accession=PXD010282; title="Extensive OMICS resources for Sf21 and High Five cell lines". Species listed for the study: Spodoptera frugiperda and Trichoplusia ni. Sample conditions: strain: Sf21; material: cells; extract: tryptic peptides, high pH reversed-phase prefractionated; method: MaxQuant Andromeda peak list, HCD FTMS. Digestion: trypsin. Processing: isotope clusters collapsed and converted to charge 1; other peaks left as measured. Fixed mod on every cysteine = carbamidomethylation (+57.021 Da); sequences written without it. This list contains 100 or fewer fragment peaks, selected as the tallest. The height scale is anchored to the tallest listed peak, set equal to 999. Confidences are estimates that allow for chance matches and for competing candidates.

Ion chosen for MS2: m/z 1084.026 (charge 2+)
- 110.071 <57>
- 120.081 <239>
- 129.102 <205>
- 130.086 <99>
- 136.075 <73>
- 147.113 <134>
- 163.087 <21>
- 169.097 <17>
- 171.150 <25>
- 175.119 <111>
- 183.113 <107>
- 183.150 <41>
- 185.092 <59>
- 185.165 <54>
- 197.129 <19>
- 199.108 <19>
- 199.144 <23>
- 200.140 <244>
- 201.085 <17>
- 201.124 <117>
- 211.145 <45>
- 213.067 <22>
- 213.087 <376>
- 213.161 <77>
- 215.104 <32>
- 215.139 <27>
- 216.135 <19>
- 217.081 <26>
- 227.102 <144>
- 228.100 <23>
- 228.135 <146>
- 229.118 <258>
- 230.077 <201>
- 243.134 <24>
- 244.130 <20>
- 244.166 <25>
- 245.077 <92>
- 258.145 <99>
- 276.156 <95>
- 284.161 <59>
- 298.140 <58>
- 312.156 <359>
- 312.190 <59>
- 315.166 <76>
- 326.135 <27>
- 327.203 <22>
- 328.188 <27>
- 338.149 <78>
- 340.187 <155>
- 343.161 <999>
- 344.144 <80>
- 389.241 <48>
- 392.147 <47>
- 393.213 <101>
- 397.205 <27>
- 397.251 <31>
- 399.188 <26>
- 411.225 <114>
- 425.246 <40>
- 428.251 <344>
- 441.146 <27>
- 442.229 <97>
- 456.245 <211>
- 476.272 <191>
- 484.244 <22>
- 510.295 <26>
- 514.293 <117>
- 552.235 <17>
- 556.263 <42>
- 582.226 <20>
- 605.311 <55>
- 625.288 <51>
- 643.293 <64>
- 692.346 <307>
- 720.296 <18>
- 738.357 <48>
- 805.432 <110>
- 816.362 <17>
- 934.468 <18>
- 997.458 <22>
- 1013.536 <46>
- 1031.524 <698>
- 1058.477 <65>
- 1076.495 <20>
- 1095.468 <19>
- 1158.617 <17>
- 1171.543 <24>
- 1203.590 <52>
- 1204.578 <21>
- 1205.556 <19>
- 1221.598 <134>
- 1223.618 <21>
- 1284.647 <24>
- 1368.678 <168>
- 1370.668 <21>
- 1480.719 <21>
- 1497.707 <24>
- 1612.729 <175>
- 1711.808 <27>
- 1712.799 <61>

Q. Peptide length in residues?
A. 18 amino acid residues.

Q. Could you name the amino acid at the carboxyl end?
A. K = lysine.

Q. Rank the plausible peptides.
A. LDNIVDEFW(+3.99)PEISESIEK
Certainty: 90%

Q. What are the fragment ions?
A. {"343.16": "b3+", "1031.52": "y9+", "428.25": "a4+", "692.35": "y6+", "229.12": "b2+", "200.14": "int(NI-CO)", "120.08": "imm F", "456.25": "b4+", "129.10": "y1-H2O+", "230.08": "int(DN)", "476.27": "y4+", "1612.73": "y13+", "1368.68": "y11+", "340.19": "int(PEI)", "228.14": "int(NI)", "227.10": "int(PE)", "147.11": "y1+", "1221.60": "y10+", "201.12": "a2+", "805.43": "y7+", "258.15": "y2-H2O+", "130.09": "y1-NH3+", "442.23": "int(DNIV)", "276.16": "y2+", "245.08": "int(DE)", "344.14": "int(VDE)", "338.15": "int(FW(+3.99))", "213.16": "int(IV)", "315.17": "a3+", "643.29": "int(PEISES)", "605.31": "y5+", "185.17": "int(IV-CO)", "1203.59": "y10-H2O+", "389.24": "y3+", "392.15": "int(DEF)", "556.26": "int(PEISE)", "215.10": "int(VD)", "215.14": "int(EI-CO)", "328.19": "int(IVD)", "1711.81": "y14+", "326.14": "b3-NH3+", "217.08": "int(SE)", "243.13": "int(EI)", "1497.71": "y12+", "327.20": "int(NIV)", "1204.58": "y10-NH3+", "199.11": "int(PE-CO)", "934.47": "y8+"}